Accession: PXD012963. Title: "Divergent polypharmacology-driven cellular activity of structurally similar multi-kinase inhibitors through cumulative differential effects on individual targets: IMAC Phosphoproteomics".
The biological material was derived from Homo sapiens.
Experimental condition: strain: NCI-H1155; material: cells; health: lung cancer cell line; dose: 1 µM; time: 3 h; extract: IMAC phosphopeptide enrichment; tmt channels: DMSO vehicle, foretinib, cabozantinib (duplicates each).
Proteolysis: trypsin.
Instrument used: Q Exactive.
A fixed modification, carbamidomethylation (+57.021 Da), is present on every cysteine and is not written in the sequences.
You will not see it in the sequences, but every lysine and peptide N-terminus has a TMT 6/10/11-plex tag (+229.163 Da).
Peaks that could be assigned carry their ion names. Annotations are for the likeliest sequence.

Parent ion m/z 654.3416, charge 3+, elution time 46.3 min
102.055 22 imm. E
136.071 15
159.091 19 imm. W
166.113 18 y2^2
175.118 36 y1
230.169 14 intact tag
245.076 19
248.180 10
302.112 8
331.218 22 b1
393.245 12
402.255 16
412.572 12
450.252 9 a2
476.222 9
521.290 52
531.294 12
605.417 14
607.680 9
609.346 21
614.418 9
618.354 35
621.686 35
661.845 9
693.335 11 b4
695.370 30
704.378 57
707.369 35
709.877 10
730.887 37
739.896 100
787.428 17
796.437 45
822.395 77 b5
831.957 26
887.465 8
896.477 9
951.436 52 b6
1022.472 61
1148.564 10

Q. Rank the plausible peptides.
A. TM[Oxidation]QSEETRVWHRR
Conf.: very strong, 98%
Close rivals: none found

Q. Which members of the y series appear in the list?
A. y1 and y2.

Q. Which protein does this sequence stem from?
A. Calcium/calmodulin-dependent protein kinase type II subunit delta (CAMK2D, Q13557), residues 446 to 458.

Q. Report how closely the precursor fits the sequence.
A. The calculated value is m/z 654.3373, and the resulting error is +6.6 ppm.